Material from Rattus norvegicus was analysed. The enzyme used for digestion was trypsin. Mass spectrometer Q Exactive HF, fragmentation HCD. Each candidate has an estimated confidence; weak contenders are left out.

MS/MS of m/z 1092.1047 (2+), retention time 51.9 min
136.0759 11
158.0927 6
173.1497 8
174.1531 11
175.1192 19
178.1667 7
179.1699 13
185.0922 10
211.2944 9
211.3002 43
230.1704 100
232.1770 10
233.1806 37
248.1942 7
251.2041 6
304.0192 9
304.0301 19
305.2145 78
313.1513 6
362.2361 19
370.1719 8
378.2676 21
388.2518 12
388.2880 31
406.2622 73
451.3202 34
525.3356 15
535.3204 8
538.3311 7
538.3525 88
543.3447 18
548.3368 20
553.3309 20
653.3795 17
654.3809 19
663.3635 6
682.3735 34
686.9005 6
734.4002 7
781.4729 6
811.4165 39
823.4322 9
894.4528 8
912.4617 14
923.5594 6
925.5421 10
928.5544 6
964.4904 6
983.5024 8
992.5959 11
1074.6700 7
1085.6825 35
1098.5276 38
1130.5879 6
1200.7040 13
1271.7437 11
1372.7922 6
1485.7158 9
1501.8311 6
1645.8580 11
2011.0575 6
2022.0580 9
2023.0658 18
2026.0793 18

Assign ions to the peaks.
y1+ 451.3202; y2+ 538.3525; y3+ 653.3795; y4+ 1085.6825; y5+ 1200.7040; y6+ 1271.7437; y7+ 1372.7922; y7++ 686.9005; y8+ 1501.8311; b1+ 406.2622; b2+ 553.3309; b3+ 682.3735; b4+ 811.4165; b5+ 912.4617; b6+ 983.5024; b7+ 1098.5276; b9+ 1645.8580; b9++ 823.4322; b2-H2O+ 535.3204; b5-H2O+ 894.4528; a1+ 378.2676; a2+ 525.3356; a3+ 654.3809; int DK(+304.21) 548.3368; int DK(+304.21)D 663.3635; int ADK(+304.21)D 734.4002; intact tag 305.2145

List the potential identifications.
(+304.21)-TFEETADK(+304.21)DSK(+304.21)
Assignment confidence: 99%

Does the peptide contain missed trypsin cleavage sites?
The count is 1, after K8.

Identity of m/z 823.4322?
The signal at m/z 823.4322 corresponds to b9++, namely the first 9 residues (TFEETADKD), charge 2+.

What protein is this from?
Bile acid-CoA:amino acid N-acyltransferase (Baat, Q63276), residues 298 to 308.

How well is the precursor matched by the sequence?
The expected m/z is 1092.1042, making the error +0.4 ppm.